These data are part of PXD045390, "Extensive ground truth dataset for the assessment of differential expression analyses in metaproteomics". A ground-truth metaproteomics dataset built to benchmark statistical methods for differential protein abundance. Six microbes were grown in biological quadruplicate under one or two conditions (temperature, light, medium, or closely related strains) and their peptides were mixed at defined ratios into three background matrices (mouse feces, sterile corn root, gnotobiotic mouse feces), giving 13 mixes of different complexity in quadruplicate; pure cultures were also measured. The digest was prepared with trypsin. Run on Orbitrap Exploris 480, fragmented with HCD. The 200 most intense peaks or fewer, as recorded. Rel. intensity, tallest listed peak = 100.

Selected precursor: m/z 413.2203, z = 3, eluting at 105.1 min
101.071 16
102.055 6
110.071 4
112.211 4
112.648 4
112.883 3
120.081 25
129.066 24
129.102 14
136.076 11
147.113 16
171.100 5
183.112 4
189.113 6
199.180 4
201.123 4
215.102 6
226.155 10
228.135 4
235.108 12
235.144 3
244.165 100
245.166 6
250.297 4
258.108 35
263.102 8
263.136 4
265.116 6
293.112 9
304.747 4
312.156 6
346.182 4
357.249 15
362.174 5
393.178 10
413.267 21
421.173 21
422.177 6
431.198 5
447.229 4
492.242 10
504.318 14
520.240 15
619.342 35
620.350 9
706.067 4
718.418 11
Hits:
  GAEYVVDFLPK	99%
Molecular formula: C59H88N12O17
Monoisotopic mass: 1236.6390 Da
Precursor mass error: +0.0 ppm
Intensity explained: 82%
Backbone bonds with an ion: 9 of 10
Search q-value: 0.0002
Peaks accounted for: 101.07: a(2), 102.06: Imm-E, 120.08: Imm-F, 129.07: b(2), 129.10: y(1)-H2O, 136.08: Imm-Y, 147.11: y(1), 215.10: internal VD, 226.16: y(2)-H2O, 235.11: internal DF-CO, 244.17: y(2), 245.17: y(2) 13C, 258.11: b(3), 263.10: internal DF, 265.12: internal EY-CO, 293.11: internal EY, 357.25: y(3), 362.17: internal VDF, 393.18: a(4), 421.17: b(4), 422.18: b(4) 13C, 492.24: a(5), 504.32: y(4), 520.24: b(5), 619.34: y(5), 620.35: y(5) 13C, 718.42: y(6)